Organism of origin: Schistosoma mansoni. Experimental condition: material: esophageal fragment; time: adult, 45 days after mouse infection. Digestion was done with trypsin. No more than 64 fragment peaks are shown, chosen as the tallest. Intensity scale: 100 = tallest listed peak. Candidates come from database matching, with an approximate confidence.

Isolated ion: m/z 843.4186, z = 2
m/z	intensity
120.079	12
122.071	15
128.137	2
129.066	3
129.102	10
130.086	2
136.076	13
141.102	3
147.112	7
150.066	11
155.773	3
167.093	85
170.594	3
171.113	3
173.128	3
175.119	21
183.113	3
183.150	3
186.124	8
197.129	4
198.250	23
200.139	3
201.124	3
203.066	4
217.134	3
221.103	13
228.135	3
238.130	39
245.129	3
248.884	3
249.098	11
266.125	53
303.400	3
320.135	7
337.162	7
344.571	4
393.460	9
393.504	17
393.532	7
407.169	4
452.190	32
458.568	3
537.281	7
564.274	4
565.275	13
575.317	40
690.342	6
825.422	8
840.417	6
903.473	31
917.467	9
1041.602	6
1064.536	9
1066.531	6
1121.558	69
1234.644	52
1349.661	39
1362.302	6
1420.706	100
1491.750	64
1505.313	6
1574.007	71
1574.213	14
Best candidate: (+57.02)-HAADLGFQVDALSER - weak, 45%; H(+57.02)AADLGFQVDALSER - weak, 45%
The fragments leave the site open.
What each peak is for the leading candidate: immonium F 120.079 | a1 167.093 | int LG 171.113 | int LS-CO 173.128 | y1 175.119 | int LS-H2O 183.113 | int QV-CO 200.139 | int LS 201.124 | int QV 228.135 | a2 238.130 | b2 266.125 | b3 337.162 | b4 452.190 | a5 537.281 | b5 565.275 | y5 575.317 | y6 690.342 | y8 917.467 | y9 1064.536 | y10 1121.558 | y11 1234.644 | y12 1349.661 | y13 1420.706 | y14 1491.750